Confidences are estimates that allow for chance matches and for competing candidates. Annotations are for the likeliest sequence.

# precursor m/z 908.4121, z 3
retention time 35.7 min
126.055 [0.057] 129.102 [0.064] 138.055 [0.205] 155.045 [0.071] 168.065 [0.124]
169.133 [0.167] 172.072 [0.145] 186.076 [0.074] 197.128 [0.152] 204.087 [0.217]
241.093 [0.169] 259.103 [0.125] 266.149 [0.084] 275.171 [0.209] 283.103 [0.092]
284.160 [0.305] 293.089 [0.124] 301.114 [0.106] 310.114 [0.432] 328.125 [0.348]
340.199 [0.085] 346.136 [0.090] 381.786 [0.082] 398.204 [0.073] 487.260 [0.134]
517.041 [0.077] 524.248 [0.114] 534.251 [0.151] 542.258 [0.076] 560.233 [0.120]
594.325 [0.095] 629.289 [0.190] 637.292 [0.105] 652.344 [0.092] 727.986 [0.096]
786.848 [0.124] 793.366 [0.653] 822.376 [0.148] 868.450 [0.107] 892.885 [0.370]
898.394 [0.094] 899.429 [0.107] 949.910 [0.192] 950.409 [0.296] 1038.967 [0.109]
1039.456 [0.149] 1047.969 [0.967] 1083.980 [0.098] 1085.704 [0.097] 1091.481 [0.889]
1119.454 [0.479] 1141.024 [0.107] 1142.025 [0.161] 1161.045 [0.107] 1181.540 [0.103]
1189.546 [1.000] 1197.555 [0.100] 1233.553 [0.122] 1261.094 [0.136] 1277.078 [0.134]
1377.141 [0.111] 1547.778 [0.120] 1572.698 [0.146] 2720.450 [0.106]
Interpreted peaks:
275.171: y3
534.251: y6
1119.454: y12
560.233: y12^2
1572.698: y16
786.848: y16^2
892.885: y18^2
949.910: y19^2
1047.969: y21^2
1091.481: y22^2
1141.024: y23^2
1189.546: y24^2
822.376: y25^3
172.072: b2
259.103: b3
346.136: b4
542.258: b6
629.289: b7
129.102: y1-H2O
1038.967: y21-H2O^2
1039.456: y21-NH3^2
155.045: b2-NH3
241.093: b3-H2O
328.125: b4-H2O
524.248: b6-H2O
169.133: internal PV-CO
197.128: internal PV
266.149: internal SPV-H2O
284.160: internal SPV
301.114: internal GN(deam)GA
340.199: internal PNK
398.204: internal SPVN
594.325: internal PVSPVN
637.292: internal PVNPDN
950.409: y19^2 13C
Proposed peptides:
1. GNSSPVSPVNPDNPNKPDNSGDSGN(deam)GAK, 0.85
2. other, 0.15
Modified residues: deamidation on N25
Monoisotopic mass: 2722.2067 Da
Mass error: +2.9 ppm
Bond coverage: 12 of 27
Order not shown by the fragments: G1-N2, P8-V9, P11-D12, N13-K16, P17-D22, S23-N25, G26-K28

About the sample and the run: Sample conditions: organism: Lactiplantibacillus plantarum; strain: PCM 2675; material: extracellular vesicles; medium: MRS agar. Digestion: trypsin. Instrument: Q Exactive HF.